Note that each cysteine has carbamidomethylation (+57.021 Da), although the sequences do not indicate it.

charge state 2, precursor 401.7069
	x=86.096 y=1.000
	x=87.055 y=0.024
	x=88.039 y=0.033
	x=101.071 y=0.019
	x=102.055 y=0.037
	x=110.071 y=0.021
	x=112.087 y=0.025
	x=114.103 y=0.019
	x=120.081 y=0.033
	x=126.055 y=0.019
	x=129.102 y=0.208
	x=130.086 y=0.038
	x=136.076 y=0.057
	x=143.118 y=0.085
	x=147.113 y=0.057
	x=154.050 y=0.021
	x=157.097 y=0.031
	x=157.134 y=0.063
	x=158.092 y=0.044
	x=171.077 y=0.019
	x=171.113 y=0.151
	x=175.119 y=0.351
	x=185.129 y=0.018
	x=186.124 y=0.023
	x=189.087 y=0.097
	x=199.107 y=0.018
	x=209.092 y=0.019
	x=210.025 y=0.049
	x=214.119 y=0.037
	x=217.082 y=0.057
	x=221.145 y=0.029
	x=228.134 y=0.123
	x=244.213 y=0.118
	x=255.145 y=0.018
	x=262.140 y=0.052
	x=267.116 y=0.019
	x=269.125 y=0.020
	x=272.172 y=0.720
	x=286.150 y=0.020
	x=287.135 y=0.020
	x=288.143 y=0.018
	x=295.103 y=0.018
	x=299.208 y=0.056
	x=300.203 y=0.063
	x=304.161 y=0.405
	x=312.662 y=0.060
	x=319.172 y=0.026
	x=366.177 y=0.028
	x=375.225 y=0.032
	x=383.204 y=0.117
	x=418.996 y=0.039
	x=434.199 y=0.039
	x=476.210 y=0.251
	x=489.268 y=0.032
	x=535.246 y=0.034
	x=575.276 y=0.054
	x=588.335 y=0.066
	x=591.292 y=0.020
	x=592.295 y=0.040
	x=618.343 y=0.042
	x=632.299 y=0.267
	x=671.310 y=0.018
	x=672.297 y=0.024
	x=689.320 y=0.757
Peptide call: LGGVGDER - near certain
Modifications: none | Theoretical neutral mass: 801.3981 Da | Bonds covered: 6 of 7 | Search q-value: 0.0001 | Protein's organism: Entamoeba histolytica
Peak annotations:
	x=86.096 y=1.000 "imm. L/I"
	x=87.055 y=0.024 "?"
	x=88.039 y=0.033 "imm. D"
	x=101.071 y=0.019 "?"
	x=102.055 y=0.037 "imm. E"
	x=110.071 y=0.021 "?"
	x=112.087 y=0.025 "imm. R-NH3"
	x=114.103 y=0.019 "?"
	x=120.081 y=0.033 "?"
	x=126.055 y=0.019 "?"
	x=129.102 y=0.208 "GV-CO internal"
	x=130.086 y=0.038 "?"
	x=136.076 y=0.057 "?"
	x=143.118 y=0.085 "a2"
	x=147.113 y=0.057 "?"
	x=154.050 y=0.021 "?"
	x=157.097 y=0.031 "GV internal"
	x=157.134 y=0.063 "?"
	x=158.092 y=0.044 "y1-NH3"
	x=171.077 y=0.019 "?"
	x=171.113 y=0.151 "b2"
	x=175.119 y=0.351 "y1"
	x=185.129 y=0.018 "?"
	x=186.124 y=0.023 "?"
	x=189.087 y=0.097 "?"
	x=199.107 y=0.018 "?"
	x=209.092 y=0.019 "?"
	x=210.025 y=0.049 "?"
	x=214.119 y=0.037 "GGV internal"
	x=217.082 y=0.057 "?"
	x=221.145 y=0.029 "?"
	x=228.134 y=0.123 "b3"
	x=244.213 y=0.118 "?"
	x=255.145 y=0.018 "?"
	x=262.140 y=0.052 "?"
	x=267.116 y=0.019 "?"
	x=269.125 y=0.020 "?"
	x=272.172 y=0.720 "?"
	x=286.150 y=0.020 "y2-H2O"
	x=287.135 y=0.020 "y2-NH3"
	x=288.143 y=0.018 "y5^2"
	x=295.103 y=0.018 "?"
	x=299.208 y=0.056 "?"
	x=300.203 y=0.063 "?"
	x=304.161 y=0.405 "y2"
	x=312.662 y=0.060 "?"
	x=319.172 y=0.026 "?"
	x=366.177 y=0.028 "?"
	x=375.225 y=0.032 "?"
	x=383.204 y=0.117 "?"
	x=418.996 y=0.039 "?"
	x=434.199 y=0.039 "?"
	x=476.210 y=0.251 "y4"
	x=489.268 y=0.032 "?"
	x=535.246 y=0.034 "?"
	x=575.276 y=0.054 "y5"
	x=588.335 y=0.066 "?"
	x=591.292 y=0.020 "?"
	x=592.295 y=0.040 "?"
	x=618.343 y=0.042 "?"
	x=632.299 y=0.267 "y6"
	x=671.310 y=0.018 "y7-H2O"
	x=672.297 y=0.024 "y7-NH3"
	x=689.320 y=0.757 "y7"

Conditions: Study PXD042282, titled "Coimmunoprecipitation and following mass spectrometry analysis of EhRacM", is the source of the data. Species sampled: Entamoeba histolytica HM-1:IMSS. Sample conditions: strain: HM-1:IMSS; material: trophozoites; genotype: empty vector (pEhEx-HA mock); treatment: DSP crosslinking; medium: BIS medium; extract: anti-HA co-immunoprecipitation eluate. Proteolysis was carried out with trypsin. Measured on Orbitrap Fusion Lumos.